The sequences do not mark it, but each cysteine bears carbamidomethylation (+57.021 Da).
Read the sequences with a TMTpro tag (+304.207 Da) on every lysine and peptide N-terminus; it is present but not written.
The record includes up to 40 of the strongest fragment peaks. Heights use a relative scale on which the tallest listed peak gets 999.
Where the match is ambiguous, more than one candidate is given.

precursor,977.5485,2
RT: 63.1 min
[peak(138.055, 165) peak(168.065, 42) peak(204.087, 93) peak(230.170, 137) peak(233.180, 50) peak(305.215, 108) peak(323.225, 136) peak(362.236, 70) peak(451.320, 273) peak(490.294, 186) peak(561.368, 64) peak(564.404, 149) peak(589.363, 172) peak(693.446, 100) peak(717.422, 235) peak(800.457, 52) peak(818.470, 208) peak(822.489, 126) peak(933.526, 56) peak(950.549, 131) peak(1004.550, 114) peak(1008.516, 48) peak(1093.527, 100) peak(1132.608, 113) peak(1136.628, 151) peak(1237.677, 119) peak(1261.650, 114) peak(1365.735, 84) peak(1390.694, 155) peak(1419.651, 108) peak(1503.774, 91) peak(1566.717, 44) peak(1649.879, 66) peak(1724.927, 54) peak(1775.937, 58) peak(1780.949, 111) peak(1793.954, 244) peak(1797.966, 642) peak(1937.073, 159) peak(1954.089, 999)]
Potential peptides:
- GQVQTWQEELK (0.99)
Molecular formula: C75[13C]14H142N18[15N]4O26; Calculated monoisotopic mass: 1953.0817 Da; Error: +0.4 ppm; Backbone bonds with an ion: 10 of 10; Observed mass: 1953.082 Da
Ions assigned:
305.215	tag ion
362.236	b1+
451.320	y1+
490.294	b2+
561.368	a3+
564.404	y2+
589.363	b3+
693.446	y3+
717.422	b4+
800.457	b5-H2O+
818.470	b5+
822.489	y4+
933.526	y5-NH3+
950.549	y5+
1004.550	b6+
1132.608	b7+
1136.628	y6+
1237.677	y7+
1261.650	b8+
1365.735	y8+
1390.694	b9+
1503.774	b10+
1954.089	precursor+

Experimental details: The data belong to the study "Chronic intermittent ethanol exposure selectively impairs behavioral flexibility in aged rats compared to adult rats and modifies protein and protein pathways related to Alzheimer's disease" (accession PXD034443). Material from Rattus norvegicus was analysed. Sample conditions: material: hippocampus; time: young adult (8 weeks old at start); tmt mix: ethanol gavage and water gavage rats; fraction: 22. Peptides were generated by digestion with trypsin. Measured on Q Exactive HF.